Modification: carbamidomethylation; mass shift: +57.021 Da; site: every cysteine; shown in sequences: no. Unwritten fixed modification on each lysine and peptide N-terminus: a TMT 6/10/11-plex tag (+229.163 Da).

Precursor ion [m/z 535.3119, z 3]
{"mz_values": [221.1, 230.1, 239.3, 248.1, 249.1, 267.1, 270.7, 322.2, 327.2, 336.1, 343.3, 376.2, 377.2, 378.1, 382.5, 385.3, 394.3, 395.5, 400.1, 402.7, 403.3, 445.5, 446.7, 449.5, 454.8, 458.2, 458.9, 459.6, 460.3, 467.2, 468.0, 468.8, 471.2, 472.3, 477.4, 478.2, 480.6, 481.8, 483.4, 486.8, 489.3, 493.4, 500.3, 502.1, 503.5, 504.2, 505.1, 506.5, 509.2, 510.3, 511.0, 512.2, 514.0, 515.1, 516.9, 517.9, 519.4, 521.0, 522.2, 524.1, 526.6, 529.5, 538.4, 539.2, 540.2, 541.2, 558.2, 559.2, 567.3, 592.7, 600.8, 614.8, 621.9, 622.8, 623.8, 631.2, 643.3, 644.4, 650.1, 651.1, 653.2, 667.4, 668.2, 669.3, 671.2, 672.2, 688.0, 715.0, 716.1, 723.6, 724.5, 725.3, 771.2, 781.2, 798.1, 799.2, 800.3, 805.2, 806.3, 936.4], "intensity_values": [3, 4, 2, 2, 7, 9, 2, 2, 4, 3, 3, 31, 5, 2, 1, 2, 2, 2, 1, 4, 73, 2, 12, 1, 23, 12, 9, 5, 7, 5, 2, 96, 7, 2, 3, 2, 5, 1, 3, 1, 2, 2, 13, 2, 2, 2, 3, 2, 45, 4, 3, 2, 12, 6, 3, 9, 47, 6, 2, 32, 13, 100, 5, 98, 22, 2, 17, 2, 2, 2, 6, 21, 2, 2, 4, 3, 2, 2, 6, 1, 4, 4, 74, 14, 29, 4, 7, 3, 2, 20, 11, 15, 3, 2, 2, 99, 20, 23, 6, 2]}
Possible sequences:
1. LQSLQHEYK 99%
Chemical formula: C67[13C]8H120N16[15N]2O20; Monoisotopic mass: 1602.9135 Da; Intensity explained: 64%; Protein: Coiled-coil and C2 domain-containing protein 1A (Cc2d1a, Q8K1A6); Position in protein: 253-261; Observed mass: 1602.914 Da; Residues whose order the peaks leave open: none
Identified fragments:
  376.2 y1
  539.2 y2
  668.2 y3
  805.2 y4
  403.3 y4++
  467.2 y5++
  631.2 y8++
  471.2 b2
  558.2 b3
  671.2 b4
  799.2 b5
  936.4 b6
  468.8 b6++
  614.8 b8++
  458.2 y5-H2O++
  524.1 y6++ or b7-H2O++
  529.5 p-H2O+++
  377.2 y1 isotope
  472.3 b2 isotope
  559.2 b3 isotope
  669.3 y3 isotope
  672.2 b4 isotope
  800.3 b5 isotope
  806.3 y4 isotope

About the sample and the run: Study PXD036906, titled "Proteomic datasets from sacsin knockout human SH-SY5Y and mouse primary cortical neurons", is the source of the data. The material is from Mus musculus. For digestion, trypsin was used. Acquired with CID fragmentation. MS2 resolution: low (0.5 m/z tolerance).